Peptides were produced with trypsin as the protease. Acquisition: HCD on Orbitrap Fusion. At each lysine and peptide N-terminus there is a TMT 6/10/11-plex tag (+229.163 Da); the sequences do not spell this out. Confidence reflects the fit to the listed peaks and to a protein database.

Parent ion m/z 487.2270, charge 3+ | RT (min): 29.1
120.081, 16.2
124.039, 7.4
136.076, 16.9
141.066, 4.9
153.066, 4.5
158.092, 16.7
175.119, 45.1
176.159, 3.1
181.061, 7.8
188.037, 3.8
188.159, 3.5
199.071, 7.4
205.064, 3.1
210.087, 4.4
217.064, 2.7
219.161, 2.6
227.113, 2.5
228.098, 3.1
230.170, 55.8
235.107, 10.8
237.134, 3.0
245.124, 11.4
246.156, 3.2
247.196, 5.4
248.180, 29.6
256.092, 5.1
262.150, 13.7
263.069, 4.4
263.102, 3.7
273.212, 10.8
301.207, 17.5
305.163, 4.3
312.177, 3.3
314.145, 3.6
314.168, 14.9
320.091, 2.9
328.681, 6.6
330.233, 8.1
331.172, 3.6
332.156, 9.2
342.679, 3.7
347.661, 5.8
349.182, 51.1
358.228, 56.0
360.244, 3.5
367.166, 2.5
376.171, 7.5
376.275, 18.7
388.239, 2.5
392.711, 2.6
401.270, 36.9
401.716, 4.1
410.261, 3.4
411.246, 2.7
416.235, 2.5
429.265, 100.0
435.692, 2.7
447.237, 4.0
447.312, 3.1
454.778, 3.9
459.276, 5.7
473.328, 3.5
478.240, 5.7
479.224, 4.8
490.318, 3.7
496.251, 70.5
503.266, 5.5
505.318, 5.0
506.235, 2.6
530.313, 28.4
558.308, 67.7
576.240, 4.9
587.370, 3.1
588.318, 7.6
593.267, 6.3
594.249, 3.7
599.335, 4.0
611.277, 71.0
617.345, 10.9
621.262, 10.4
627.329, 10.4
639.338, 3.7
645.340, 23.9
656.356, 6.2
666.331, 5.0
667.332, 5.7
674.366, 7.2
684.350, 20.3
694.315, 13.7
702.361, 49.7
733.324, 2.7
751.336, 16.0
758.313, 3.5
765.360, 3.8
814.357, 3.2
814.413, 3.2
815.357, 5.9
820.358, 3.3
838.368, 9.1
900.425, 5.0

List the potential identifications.
AGAESGM[Oxidation]DFSSR
Certainty: 99%

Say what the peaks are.
175.119: y1; 262.150: y2; 349.182: y3; 496.251: y4; 611.277: y5; 758.313: y6; 301.207: b1; 358.228: b2; 429.265: b3; 558.308: b4; 645.340: b5; 702.361: b6; 158.092: y1-NH3; 245.124: y2-NH3; 331.172: y3-H2O; 332.156: y3-NH3; 478.240: y4-H2O; 479.224: y4-NH3; 593.267: y5-H2O; 594.249: y5-NH3; 694.315: y6-CH4SO; 751.336: y7-CH4SO; 838.368: y8-CH4SO; 627.329: b5-H2O; 684.350: b6-H2O; 900.425: b8-CH4SO; 273.212: a1; 330.233: a2; 401.270: a3; 530.313: a4; 617.345: a5; 674.366: a6; 205.064: GM[Oxidation] internal; 235.107: FS internal; 263.069: M[Oxidation]D internal; 263.102: DF internal; 320.091: GM[Oxidation]D internal; 120.081: imm F; 230.170: cleaved tag

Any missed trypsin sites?
There are none.

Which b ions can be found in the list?
b1, b2, b3, b4, b5 and b6.